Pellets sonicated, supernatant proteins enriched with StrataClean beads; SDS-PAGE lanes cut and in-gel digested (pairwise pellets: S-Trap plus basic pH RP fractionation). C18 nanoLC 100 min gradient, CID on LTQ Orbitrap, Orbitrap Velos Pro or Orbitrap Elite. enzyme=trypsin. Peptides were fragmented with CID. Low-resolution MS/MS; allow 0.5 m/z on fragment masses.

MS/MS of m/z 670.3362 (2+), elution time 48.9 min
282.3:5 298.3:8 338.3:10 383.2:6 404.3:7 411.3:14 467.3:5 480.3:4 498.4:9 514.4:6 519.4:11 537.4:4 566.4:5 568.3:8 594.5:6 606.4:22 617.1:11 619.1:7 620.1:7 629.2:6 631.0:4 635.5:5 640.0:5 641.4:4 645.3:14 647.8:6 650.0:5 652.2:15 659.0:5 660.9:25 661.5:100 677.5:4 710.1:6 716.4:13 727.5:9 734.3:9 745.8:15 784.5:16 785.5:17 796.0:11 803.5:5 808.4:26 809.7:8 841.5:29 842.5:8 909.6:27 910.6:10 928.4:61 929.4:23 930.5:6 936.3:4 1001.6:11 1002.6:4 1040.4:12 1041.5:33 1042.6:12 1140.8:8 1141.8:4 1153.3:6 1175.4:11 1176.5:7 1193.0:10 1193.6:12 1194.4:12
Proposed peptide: VSIMTMASDSAVK
Estimated probability: 99%
PTMs: none
Theoretical neutral mass: 1338.6523 Da
Precursor mass error: +4.1 ppm
Intensity explained: 36%
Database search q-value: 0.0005
Organism: Butyrivibrio fibrisolvens
Measured neutral mass: 1338.658 Da
Order not shown by the fragments: V1-I3, S10-V12
Explained peaks:
282.3	b(3)-H2O
404.3	y(4)
514.4	b(5)-H2O
519.4	y(5)
606.4	y(6)
645.3	b(6)-H2O
661.5	precursor-H2O²⁺
677.5	y(7)
716.4	b(7)-H2O
734.3	b(7)
803.5	b(8)-H2O
808.4	y(8)
909.6	y(9)
910.6	y(9) 13C
936.3	b(9)
1040.4	y(10)
1193.6	b(12)